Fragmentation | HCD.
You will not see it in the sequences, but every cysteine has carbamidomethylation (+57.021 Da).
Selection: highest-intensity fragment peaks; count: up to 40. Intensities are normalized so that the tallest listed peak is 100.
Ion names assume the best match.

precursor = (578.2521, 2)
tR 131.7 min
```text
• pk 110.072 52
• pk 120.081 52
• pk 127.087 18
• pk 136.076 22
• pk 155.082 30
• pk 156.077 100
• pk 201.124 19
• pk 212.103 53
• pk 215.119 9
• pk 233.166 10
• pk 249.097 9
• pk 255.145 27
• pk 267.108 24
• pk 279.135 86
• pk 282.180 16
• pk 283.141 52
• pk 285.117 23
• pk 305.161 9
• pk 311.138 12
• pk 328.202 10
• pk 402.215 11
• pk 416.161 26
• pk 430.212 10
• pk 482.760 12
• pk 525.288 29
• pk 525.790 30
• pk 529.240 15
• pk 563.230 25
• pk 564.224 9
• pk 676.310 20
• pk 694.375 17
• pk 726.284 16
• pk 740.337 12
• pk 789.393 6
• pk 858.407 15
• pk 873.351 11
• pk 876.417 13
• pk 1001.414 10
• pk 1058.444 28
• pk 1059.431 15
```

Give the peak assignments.
156.077 -> y1 +H | 285.117 -> y2 +E | 416.161 -> y3 +M | 563.230 -> y4 +F | 726.284 -> y5 +Y | 873.351 -> y6 +F | 1001.414 -> y8 +GA | 1058.444 -> y9 +G | 155.082 -> b2 +PG | 212.103 -> b3 +G | 283.141 -> b4 +A | 430.212 -> b5 +F | 740.337 -> b7 +YF | 267.108 -> y2-H2O | 127.087 -> a2 | 255.145 -> a4 | 402.215 -> a5 | 311.138 -> int(FY) | 110.072 -> H immonium | 120.081 -> F immonium | 136.076 -> Y immonium

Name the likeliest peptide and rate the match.
PGGAFYFMEH
Match confidence: secure

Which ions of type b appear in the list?
b2, b3, b4, b5 and b7.

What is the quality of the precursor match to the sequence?
Calc. m/z 578.2500, error +3.6 ppm.

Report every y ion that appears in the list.
y1, y2, y3, y4, y5, y6, y8 and y9.

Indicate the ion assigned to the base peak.
m/z: 156.077 | Ion: y1 | Description: the last residue (H), charge 1+